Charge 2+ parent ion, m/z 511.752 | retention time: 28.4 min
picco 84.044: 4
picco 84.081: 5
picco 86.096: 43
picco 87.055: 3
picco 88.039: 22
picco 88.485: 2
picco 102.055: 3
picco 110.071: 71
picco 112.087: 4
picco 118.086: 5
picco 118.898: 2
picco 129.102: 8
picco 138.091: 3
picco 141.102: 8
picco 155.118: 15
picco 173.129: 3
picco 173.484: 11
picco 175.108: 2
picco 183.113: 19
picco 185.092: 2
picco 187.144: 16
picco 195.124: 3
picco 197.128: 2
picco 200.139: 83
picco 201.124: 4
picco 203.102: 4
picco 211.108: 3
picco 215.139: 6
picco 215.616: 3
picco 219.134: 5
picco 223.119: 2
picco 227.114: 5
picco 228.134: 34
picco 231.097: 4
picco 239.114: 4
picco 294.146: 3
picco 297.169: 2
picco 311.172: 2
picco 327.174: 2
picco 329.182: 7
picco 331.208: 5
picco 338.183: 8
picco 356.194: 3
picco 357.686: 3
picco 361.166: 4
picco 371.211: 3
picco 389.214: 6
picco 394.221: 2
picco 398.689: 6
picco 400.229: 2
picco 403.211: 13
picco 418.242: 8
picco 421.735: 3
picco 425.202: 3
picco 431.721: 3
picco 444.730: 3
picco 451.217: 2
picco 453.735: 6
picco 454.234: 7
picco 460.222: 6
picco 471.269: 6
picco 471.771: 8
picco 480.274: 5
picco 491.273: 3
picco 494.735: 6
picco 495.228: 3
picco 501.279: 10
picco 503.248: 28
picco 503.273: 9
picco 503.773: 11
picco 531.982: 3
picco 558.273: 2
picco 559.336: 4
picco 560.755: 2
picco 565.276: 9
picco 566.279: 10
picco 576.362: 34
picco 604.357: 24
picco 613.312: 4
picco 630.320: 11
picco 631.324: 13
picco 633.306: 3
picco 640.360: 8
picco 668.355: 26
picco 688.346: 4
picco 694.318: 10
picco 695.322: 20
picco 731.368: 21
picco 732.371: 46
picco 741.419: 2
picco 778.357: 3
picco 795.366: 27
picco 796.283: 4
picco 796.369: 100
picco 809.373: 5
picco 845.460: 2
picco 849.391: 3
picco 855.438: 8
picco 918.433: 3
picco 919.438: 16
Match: NLTEM(+15.99)SRGV
Match probability: 99%
Formula: C40H71N13O16S
Matched intensity: 29%
Taxon: Homo sapiens
Neutral mass: 1021.489 Da
Residues whose order the peaks leave open: N1-L2
Ions assigned:
- imm E-H2O, 84.044
- imm L/I, 86.096
- a(1)+, 87.055
- imm E, 102.055
- imm R-NH3, 112.087
- y(1)+, 118.086
- y(2)+, 175.108
- a(2)+, 200.139
- b(2)-NH3+, 211.108
- b(2)+, 228.134
- b(3)-H2O+, 311.172
- b(3)+, 329.182
- y(3)+, 331.208
- y(4)-H2O+, 400.229
- y(4)+, 418.242
- y(5)-CH4SO+, 501.279
- y(5)+, 565.276
- y(6)-CH4SO+, 630.320
- y(6)+, 694.318
- y(7)-CH4SO+, 731.368
- y(7)+, 795.366

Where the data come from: Derived from Homo sapiens. Sample conditions: run type: fraction series; strain: SK-N-MC expressing HLA-A*02:01; material: cells; health: Ewing sarcoma; treatment: interferon gamma; dose: 100 IU/mL; time: 24 h; extract: HLA class I peptides (bb7.2 immunoprecipitation); fraction: 5. The spectra come from peptides that were not subjected to protease digestion. Tandem mass spectra were obtained on Orbitrap Fusion by means of HCD fragmentation.